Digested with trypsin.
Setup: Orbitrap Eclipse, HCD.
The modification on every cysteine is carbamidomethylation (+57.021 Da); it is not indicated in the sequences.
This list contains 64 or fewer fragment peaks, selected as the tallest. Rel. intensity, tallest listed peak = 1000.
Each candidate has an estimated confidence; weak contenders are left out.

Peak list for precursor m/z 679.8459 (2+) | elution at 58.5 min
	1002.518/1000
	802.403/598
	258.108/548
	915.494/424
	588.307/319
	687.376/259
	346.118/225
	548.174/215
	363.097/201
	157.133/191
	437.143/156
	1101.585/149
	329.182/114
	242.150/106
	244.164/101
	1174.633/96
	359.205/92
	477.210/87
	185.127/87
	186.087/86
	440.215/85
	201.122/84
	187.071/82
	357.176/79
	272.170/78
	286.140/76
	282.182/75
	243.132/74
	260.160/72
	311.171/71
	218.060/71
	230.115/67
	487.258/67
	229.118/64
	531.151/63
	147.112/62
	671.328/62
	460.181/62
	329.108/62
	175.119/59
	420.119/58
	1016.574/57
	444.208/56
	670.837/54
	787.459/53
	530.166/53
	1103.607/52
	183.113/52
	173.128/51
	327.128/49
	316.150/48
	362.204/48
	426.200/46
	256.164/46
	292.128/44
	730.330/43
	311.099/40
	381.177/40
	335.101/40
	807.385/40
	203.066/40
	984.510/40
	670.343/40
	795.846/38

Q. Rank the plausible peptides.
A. AGEVSLDVTQSPR (confident, 99%)

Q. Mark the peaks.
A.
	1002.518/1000 y9
	802.403/598 y7
	258.108/548 b3
	915.494/424 y8
	588.307/319 y5
	687.376/259 y6
	346.118/225 ?
	548.174/215 ?
	363.097/201 ?
	157.133/191 ?
	437.143/156 ?
	1101.585/149 y10
	329.182/114 a4
	242.150/106 ?
	244.164/101 ?
	1174.633/96 ?
	359.205/92 y3
	477.210/87 ?
	185.127/87 ?
	186.087/86 ?
	440.215/85 ?
	201.122/84 int SL
	187.071/82 int GE
	357.176/79 b4
	272.170/78 y2
	286.140/76 int GEV
	282.182/75 ?
	243.132/74 ?
	260.160/72 ?
	311.171/71 ?
	218.060/71 ?
	230.115/67 a3
	487.258/67 y4
	229.118/64 int EV
	531.151/63 ?
	147.112/62 ?
	671.328/62 p-NH3^2
	460.181/62 ?
	329.108/62 ?
	175.119/59 y1
	420.119/58 ?
	1016.574/57 ?
	444.208/56 b5
	670.837/54 p-H2O^2
	787.459/53 ?
	530.166/53 ?
	1103.607/52 ?
	183.113/52 int SL-H2O
	173.128/51 int SL-CO
	327.128/49 ?
	316.150/48 int EVS
	362.204/48 ?
	426.200/46 b5-H2O
	256.164/46 ?
	292.128/44 ?
	730.330/43 ?
	311.099/40 ?
	381.177/40 ?
	335.101/40 ?
	807.385/40 ?
	203.066/40 ?
	984.510/40 y9-H2O
	670.343/40 y6-NH3
	795.846/38 ?
Likely also present: AIASTGANVIVTGGK, charge 2, m/z 679.88; its peaks: y1 at 147.112, b2 at 185.127, b3 at 256.164, y4 at 362.204, y11 at 1016.574, y12 at 1103.607, y13 at 1174.633